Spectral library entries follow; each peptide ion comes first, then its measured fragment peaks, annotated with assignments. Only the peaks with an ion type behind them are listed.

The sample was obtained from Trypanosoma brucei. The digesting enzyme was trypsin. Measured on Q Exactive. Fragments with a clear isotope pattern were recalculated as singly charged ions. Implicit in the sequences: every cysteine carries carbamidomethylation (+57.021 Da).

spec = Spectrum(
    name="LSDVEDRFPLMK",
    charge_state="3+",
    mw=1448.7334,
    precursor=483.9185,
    peak_list=[(102.055,6,"imm. E"),(104.054,13,"imm. M"),(120.081,100,"imm. F"),(129.103,34,"y1-H2O"),(130.086,20,"y1-NH3"),(147.113,32,"y1"),(173.128,15,"a2"),(201.123,12,"b2"),(278.152,15,"y2"),(559.290,3,"y9-NH3^2+"),(1035.535,5,"y8"),(1134.600,17,"y9"),(1249.625,23,"y10"),(1336.657,48,"y11")]
)
Certainty: very high, 99%

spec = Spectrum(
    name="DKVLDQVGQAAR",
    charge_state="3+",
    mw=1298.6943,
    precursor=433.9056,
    peak_list=[(101.072,14,"imm. Q"),(112.087,9,"imm. R-NH3"),(158.093,54,"y1-NH3"),(175.119,62,"y1"),(226.119,6,"b2-H2O"),(244.130,5,"b2"),(246.157,6,"y2"),(300.168,4,"y3-NH3"),(317.193,16,"y3"),(325.187,4,"b3-H2O"),(343.198,6,"b3"),(445.252,15,"y4"),(456.279,11,"b4"),(485.248,9,"y5-NH3"),(502.274,100,"y5"),(571.309,11,"b5"),(601.342,15,"y6"),(682.344,4,"b6-NH3"),(699.373,11,"b6")]
)
Certainty: very high, 98%